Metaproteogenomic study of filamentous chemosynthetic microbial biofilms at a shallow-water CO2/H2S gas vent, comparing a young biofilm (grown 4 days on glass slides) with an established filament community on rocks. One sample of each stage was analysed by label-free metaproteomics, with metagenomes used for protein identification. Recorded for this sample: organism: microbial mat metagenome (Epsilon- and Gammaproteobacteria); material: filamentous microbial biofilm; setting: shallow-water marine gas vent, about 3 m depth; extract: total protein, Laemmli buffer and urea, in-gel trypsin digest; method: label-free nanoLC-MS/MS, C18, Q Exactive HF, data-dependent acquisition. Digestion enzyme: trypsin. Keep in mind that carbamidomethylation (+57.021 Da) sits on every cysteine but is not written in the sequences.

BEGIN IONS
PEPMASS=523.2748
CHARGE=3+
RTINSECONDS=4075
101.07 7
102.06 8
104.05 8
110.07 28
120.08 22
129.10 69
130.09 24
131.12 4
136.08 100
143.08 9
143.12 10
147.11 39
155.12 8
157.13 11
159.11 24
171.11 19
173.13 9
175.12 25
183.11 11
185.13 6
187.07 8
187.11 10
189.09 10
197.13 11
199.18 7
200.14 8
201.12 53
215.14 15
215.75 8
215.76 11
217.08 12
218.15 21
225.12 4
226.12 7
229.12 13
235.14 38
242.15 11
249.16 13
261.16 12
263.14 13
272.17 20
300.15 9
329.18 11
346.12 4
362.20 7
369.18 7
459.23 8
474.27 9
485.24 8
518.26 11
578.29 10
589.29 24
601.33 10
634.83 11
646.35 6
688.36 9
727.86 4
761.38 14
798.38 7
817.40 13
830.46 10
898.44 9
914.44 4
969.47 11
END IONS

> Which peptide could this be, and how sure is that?
LGEISVAHN(+0.98)GNLTNK
Estimated confidence: very strong, 98%

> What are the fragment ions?
m/z 129.10: y1-18
m/z 147.11: y1
m/z 110.07: imm H
m/z 130.09: y1-17
m/z 171.11: b2
m/z 761.38: y7
m/z 261.16: y2
m/z 329.18: NLT internal
m/z 634.83: y12^2+
m/z 969.47: y9
m/z 143.12: a2
m/z 578.29: y11^2+
m/z 300.15: b3
m/z 898.44: y8
m/z 102.06: imm E
m/z 485.24: y9^2+
m/z 362.20: y3
m/z 646.35: y6
m/z 727.86: y14^2+